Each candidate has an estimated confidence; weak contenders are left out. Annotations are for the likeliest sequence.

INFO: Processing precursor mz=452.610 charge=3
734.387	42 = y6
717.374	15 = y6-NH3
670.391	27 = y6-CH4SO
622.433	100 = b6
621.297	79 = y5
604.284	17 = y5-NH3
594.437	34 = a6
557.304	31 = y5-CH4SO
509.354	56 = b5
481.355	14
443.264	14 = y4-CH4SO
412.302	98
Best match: KLGLPILNVM[Oxidation]NK
Probability correct: 90%
Alternative assignments: n/a
PTMs: oxidation on M10
Chemical formula: C61H110N16O16S
Order not shown by the fragments: K1-P5, N8-K12

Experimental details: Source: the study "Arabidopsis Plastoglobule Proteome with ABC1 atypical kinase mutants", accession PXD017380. Material from Arabidopsis thaliana was analysed. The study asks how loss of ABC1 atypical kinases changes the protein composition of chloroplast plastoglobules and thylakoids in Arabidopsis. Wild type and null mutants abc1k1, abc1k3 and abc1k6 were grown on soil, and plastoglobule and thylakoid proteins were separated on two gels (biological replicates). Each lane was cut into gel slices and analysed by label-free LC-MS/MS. Recorded for this sample: strain: Col-0; time: 2.5 weeks growth; medium: soil, 16 hour photoperiod. The digest was prepared with trypsin. MS/MS acquired on Q Exactive.